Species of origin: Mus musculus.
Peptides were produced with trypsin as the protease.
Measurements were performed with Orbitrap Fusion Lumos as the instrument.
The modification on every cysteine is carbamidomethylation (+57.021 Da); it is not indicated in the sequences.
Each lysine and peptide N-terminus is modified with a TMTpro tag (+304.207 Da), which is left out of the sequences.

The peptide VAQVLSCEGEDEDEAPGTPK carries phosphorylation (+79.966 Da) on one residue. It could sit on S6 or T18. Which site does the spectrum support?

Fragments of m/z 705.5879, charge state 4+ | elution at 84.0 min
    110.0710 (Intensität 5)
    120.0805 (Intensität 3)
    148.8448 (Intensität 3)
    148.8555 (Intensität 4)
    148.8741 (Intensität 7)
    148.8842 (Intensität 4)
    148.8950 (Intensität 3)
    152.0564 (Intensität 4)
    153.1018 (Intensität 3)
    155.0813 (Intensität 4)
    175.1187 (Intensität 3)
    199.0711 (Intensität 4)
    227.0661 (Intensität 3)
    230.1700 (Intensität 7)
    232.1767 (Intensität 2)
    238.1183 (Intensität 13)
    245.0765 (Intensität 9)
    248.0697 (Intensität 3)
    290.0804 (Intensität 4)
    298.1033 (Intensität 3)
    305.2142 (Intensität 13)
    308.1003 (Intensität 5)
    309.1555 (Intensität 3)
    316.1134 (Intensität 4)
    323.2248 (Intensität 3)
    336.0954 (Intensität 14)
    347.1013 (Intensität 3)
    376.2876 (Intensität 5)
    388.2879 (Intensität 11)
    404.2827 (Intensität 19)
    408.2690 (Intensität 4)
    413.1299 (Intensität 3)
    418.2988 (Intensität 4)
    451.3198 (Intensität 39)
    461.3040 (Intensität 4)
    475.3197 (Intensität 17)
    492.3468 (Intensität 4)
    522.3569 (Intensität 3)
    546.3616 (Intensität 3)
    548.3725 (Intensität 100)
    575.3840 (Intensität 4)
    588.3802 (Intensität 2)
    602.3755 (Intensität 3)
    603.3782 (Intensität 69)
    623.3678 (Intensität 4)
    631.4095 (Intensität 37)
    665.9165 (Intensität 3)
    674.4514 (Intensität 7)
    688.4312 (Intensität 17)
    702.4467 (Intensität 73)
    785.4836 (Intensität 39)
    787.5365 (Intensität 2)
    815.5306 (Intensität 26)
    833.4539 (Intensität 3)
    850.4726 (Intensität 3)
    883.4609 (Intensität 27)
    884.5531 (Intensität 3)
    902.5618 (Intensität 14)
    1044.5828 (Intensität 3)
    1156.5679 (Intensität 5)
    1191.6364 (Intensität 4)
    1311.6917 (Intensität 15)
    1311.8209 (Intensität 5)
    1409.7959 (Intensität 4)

The assignment to T18 agrees with y5 at 883.4609, b6 at 902.5618 and b8 at 1191.6364, while the assignment to S6 does not. The position is T18, as in VAQVLSCEGEDEDEAPGT[+79.9663]PK.

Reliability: 99%
Ion assignments:
* 451.3198 = y1
* 548.3725 = y2
* 883.4609 = y5
* 404.2827 = b1
* 475.3197 = b2
* 603.3782 = b3
* 702.4467 = b4
* 815.5306 = b5
* 902.5618 = b6
* 1191.6364 = b8
* 631.4095 = y3-H3PO4
* 688.4312 = y4-H3PO4
* 785.4836 = y5-H3PO4
* 884.5531 = b6-H2O
* 1044.5828 = b7-H2O
* 376.2876 = a1
* 575.3840 = a3
* 674.4514 = a4
* 787.5365 = a5
* 155.0813 = internal-PG
* 227.0661 = internal-ED-H2O
* 245.0765 = internal-ED
* 248.0697 = internal-SC
* 290.0804 = internal-CE
* 298.1033 = internal-EGE-H2O
* 316.1134 = internal-EGE
* 336.0954 = internal-PGT[+79.9663]
* 347.1013 = internal-CEG
* 305.2142 = cleaved tag